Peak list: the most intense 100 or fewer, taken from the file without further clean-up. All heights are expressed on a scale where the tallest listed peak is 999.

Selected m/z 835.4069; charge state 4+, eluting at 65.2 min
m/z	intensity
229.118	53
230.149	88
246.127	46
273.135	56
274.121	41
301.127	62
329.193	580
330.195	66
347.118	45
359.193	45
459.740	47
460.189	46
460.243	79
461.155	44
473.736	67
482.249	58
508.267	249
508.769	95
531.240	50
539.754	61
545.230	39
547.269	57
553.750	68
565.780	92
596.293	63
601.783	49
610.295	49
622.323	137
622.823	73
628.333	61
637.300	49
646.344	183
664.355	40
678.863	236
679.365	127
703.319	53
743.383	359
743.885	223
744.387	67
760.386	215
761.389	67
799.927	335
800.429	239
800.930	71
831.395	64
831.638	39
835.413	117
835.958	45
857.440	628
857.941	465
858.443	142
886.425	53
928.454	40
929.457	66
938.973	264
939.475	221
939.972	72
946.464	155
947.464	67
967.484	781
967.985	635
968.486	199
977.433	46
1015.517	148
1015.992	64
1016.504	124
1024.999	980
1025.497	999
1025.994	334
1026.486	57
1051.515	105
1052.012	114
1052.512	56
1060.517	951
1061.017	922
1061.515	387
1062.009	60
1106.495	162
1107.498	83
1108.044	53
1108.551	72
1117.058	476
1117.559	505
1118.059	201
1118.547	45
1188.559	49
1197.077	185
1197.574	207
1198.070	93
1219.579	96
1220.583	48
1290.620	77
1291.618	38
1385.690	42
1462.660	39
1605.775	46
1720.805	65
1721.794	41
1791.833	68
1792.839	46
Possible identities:
1. TKETSVNWC[Carbamidomethyl]LADGYDLEILDGTRGTVDGPR (99%)
PTMs: carbamidomethylation on C9; Precursor error: +3.0 ppm; Matched intensity: 92%; Neutral mass: 3337.598 Da
Peak identities:
* 329.19 = y3
* 1015.52 = y10
* 508.27 = y10²⁺
* 565.78 = y11²⁺
* 622.32 = y12²⁺
* 678.86 = y13²⁺
* 743.38 = y14²⁺
* 799.93 = y15²⁺
* 857.44 = y16²⁺
* 938.97 = y17²⁺
* 967.48 = y18²⁺
* 1025.00 = y19²⁺
* 1060.52 = y20²⁺
* 1117.06 = y21²⁺
* 1197.08 = y22²⁺
* 230.15 = b2
* 359.19 = b3
* 460.24 = b4
* 547.27 = b5
* 646.34 = b6
* 760.39 = b7
* 946.46 = b8
* 473.74 = b8²⁺
* 1106.50 = b9
* 553.75 = b9²⁺
* 1219.58 = b10
* 610.30 = b10²⁺
* 1290.62 = b11
* 703.32 = b12²⁺
* 1462.66 = b13
* 1015.99 = y19-H2O²⁺
* 1051.52 = y20-H2O²⁺
* 1108.04 = y21-H2O²⁺
* 1188.56 = y22-NH3²⁺
* 628.33 = b6-H2O
* 928.45 = b8-H2O
* 545.23 = b9-NH3²⁺
* 601.78 = b10-NH3²⁺
* 637.30 = b11-NH3²⁺
* 229.12 = internal DL
* 246.13 = internal C[Carbamidomethyl]L-CO
* 273.14 = internal NW-CO
* 274.12 = internal C[Carbamidomethyl]L
* 301.13 = internal NW
* 347.12 = internal WC[Carbamidomethyl]
* 460.19 = internal C[Carbamidomethyl]LAD
* 531.24 = internal WC[Carbamidomethyl]LA
* 330.20 = y3+i
* 508.77 = y10²⁺+i
* 622.82 = y12²⁺+i
* 679.37 = y13²⁺+i
* 743.89 = y14²⁺+i
* 744.39 = y14²⁺+2i
* 761.39 = b7+i
* 800.43 = y15²⁺+i
* 800.93 = y15²⁺+2i
* 857.94 = y16²⁺+i
* 858.44 = y16²⁺+2i
* 939.48 = y17²⁺+i
* 939.97 = y17²⁺+2i
* 947.46 = b8+i
* 967.99 = y18²⁺+i
* 968.49 = y18²⁺+2i
* 1025.50 = y19²⁺+i
* 1025.99 = y19²⁺+2i
* 1052.01 = y20-H2O²⁺+i
* 1052.51 = y20-H2O²⁺+2i
* 1061.02 = y20²⁺+i
* 1061.52 = y20²⁺+2i
* 1062.01 = y20²⁺+3i
* 1107.50 = b9+i
* 1108.55 = y21-H2O²⁺+i
* 1117.56 = y21²⁺+i
* 1118.06 = y21²⁺+2i
* 1197.57 = y22²⁺+i
* 1198.07 = y22²⁺+2i
* 1220.58 = b10+i
* 1291.62 = b11+i

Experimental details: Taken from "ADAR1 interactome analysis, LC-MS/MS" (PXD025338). Sample species: Homo sapiens. Recorded for this sample: strain: HEK-293T; material: cells. The sample was digested using trypsin. Mass spectrometer Q Exactive, fragmentation HCD.